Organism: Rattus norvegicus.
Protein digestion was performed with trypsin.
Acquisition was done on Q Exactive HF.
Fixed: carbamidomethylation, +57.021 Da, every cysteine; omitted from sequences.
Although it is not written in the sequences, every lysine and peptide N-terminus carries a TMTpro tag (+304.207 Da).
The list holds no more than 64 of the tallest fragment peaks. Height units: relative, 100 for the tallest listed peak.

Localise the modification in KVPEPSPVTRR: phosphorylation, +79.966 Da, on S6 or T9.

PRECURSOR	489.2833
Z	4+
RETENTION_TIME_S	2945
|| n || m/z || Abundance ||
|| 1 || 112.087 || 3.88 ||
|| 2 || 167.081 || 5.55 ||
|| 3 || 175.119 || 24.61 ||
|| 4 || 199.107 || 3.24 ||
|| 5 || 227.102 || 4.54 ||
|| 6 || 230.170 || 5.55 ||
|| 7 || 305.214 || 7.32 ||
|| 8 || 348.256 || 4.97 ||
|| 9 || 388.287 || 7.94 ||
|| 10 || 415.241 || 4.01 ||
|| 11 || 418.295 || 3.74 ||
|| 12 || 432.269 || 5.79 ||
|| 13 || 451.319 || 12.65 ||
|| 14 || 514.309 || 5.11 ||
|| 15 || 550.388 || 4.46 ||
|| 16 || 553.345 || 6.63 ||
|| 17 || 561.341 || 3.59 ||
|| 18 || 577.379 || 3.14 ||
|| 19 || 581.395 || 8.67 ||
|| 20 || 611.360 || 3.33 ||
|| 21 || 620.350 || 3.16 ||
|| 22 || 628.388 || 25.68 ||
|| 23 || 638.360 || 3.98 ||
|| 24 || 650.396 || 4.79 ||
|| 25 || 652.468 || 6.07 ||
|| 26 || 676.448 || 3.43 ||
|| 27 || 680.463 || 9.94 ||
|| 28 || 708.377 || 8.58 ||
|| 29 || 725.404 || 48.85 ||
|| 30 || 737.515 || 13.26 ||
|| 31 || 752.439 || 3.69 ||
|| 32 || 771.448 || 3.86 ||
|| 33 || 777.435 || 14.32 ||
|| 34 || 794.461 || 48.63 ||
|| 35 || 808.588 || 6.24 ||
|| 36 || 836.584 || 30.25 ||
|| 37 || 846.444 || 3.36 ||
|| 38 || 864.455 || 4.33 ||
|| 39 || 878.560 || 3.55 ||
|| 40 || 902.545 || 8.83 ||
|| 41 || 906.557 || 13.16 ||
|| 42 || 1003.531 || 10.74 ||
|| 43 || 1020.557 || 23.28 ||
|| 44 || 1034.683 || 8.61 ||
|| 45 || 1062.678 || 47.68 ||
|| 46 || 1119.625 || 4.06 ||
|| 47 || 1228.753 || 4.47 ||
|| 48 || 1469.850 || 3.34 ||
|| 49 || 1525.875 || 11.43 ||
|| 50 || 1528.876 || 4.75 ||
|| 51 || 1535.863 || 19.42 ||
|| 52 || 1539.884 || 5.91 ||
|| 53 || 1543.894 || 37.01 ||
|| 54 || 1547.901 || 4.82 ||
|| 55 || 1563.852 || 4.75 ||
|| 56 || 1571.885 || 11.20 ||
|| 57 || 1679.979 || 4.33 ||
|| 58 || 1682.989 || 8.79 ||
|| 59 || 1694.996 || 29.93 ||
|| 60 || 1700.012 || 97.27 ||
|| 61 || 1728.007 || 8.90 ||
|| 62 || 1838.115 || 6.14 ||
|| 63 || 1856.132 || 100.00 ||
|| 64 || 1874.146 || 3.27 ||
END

With the modification at S6, the peptide reads KVPEPS[Phospho]PVTRR. Judged by y3+ at 432.269 and y5+ at 628.388, the fit is to S6 and not to T9.

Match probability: 99%
Annotation: R-NH3 immonium = 112.087; y1+ = 175.119; cleaved tag = 305.214; y3-NH3+ = 415.241; y3+ = 432.269; y4-NH3+ = 514.309; y5-NH3+ = 611.360; y5+ = 628.388; b1+ = 737.515; y7-H3PO4+ = 794.461; a2+ = 808.588; b2+ = 836.584; y9-H3PO4+ = 1020.557; a4+ = 1034.683; b4+ = 1062.678; y10-H3PO4+ = 1119.625; b6-H3PO4+ = 1228.753